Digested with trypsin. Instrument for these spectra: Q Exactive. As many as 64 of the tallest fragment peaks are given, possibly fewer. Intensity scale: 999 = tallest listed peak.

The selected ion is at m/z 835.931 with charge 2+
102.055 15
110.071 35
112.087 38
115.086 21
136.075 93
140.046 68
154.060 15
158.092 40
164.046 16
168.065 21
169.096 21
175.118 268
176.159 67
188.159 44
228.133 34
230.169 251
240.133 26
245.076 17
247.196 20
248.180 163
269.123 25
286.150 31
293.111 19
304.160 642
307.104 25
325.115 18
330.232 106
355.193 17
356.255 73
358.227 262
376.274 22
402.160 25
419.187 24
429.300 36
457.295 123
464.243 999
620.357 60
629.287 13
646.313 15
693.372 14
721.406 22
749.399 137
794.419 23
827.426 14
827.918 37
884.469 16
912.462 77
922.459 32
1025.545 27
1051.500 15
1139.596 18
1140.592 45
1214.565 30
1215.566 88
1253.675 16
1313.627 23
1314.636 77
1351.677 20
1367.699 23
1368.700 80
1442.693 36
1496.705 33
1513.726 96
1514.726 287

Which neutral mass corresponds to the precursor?
Neutral mass = 2 × (m/z − 1.00728) = 1669.847 Da.

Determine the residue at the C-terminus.
Arginine, i.e. R.

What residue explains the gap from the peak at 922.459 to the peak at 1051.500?
The match is glutamate (E): gap 129.041, residue mass 129.043.

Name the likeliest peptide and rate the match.
[+229.1629]-QVYEYLNLDER
Probability: 0.99
Not ruled out: none

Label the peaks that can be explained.
y1: 175.118
y2: 304.160
y3: 419.187
y5: 646.313
y7: 922.459
y8: 1051.500
y9: 1214.565
y10: 1313.627
b1: 358.227
b2: 457.295
b3: 620.357
b4: 749.399
b5: 912.462
b6: 1025.545
b7: 1139.596
b9: 1367.699
y1-NH3: 158.092
y2-H2O: 286.150
y3-NH3: 402.160
y5-NH3: 629.287
a1: 330.232
a2: 429.300
a4: 721.406
a5: 884.469
int. LN: 228.133
int. DE: 245.076
int. YE: 293.111
Imm-E: 102.055
Imm-R-NH3: 112.087
Imm-Y: 136.075
cleaved tag: 230.169

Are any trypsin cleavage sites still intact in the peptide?
None present.

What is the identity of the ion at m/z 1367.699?
The peak at m/z 1367.699 is assigned to b9, which represents the first 9 residues (QVYEYLNLD), charge 1+.

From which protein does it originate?
FERM, RhoGEF and pleckstrin domain-containing protein 2 (NEMVEDRAFT_v1g216385, A7SRN5), residues 51 to 61.